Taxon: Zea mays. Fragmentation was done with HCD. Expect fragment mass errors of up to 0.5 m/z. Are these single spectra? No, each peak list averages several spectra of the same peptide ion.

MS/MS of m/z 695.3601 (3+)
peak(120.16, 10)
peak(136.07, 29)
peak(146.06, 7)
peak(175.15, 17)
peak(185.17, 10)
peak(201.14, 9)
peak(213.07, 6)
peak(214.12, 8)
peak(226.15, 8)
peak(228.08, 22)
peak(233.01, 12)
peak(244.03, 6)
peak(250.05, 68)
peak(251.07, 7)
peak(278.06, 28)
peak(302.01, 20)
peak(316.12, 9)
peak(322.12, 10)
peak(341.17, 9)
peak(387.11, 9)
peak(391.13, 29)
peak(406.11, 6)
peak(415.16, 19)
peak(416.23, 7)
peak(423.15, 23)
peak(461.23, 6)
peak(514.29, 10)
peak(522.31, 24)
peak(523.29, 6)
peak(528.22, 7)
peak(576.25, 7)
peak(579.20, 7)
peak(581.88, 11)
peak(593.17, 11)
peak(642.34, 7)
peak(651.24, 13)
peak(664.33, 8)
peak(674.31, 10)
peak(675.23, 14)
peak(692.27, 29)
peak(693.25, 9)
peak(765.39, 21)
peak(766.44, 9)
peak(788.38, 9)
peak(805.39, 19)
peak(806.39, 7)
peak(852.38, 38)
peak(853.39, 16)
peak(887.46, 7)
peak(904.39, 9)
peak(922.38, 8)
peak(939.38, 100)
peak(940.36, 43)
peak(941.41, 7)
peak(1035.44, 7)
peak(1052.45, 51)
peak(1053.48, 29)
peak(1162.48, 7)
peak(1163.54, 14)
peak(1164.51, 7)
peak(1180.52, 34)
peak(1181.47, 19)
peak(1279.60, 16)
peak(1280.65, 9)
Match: NYISDVIVQLSSNEVTFR
Certainty: confident
Elemental formula: C92H146N24O31 | Calculated monoisotopic mass: 2083.0586 Da | Share of listed intensity explained: 79% | Bond coverage: 15 of 17 | Order not fixed by the main ion series: N1-Y2, S4-D5
Assignments:
peak(120.16, 10) <immonium F>
peak(136.07, 29) <immonium Y>
peak(146.06, 7) <unassigned>
peak(175.15, 17) <y1>
peak(185.17, 10) <unassigned>
peak(201.14, 9) <unassigned>
peak(213.07, 6) <unassigned>
peak(214.12, 8) <unassigned>
peak(226.15, 8) <unassigned>
peak(228.08, 22) <unassigned>
peak(233.01, 12) <unassigned>
peak(244.03, 6) <unassigned>
peak(250.05, 68) <a2>
peak(251.07, 7) <unassigned>
peak(278.06, 28) <b2>
peak(302.01, 20) <unassigned>
peak(316.12, 9) <unassigned>
peak(322.12, 10) <y2>
peak(341.17, 9) <unassigned>
peak(387.11, 9) <unassigned>
peak(391.13, 29) <b3>
peak(406.11, 6) <y3-NH3>
peak(415.16, 19) <unassigned>
peak(416.23, 7) <unassigned>
peak(423.15, 23) <y3>
peak(461.23, 6) <unassigned>
peak(514.29, 10) <unassigned>
peak(522.31, 24) <y4>
peak(523.29, 6) <y4 iso1>
peak(528.22, 7) <unassigned>
peak(576.25, 7) <b5-NH3>
peak(579.20, 7) <unassigned>
peak(581.88, 11) <y10-H2O^2>
peak(593.17, 11) <b5>
peak(642.34, 7) <unassigned>
peak(651.24, 13) <y5>
peak(664.33, 8) <unassigned>
peak(674.31, 10) <b6-H2O>
peak(675.23, 14) <b6-NH3>
peak(692.27, 29) <b6>
peak(693.25, 9) <b6 iso1>
peak(765.39, 21) <y6>
peak(766.44, 9) <y6 iso1>
peak(788.38, 9) <b7-NH3>
peak(805.39, 19) <b7>
peak(806.39, 7) <b7 iso1>
peak(852.38, 38) <y7>
peak(853.39, 16) <y7 iso1>
peak(887.46, 7) <b8-NH3>
peak(904.39, 9) <b8>
peak(922.38, 8) <y8-NH3>
peak(939.38, 100) <y8>
peak(940.36, 43) <y8 iso1>
peak(941.41, 7) <unassigned>
peak(1035.44, 7) <y9-NH3>
peak(1052.45, 51) <y9>
peak(1053.48, 29) <y9 iso1>
peak(1162.48, 7) <y10-H2O>
peak(1163.54, 14) <y10-NH3>
peak(1164.51, 7) <y10-NH3 iso1>
peak(1180.52, 34) <y10>
peak(1181.47, 19) <y10 iso1>
peak(1279.60, 16) <y11>
peak(1280.65, 9) <y11 iso1>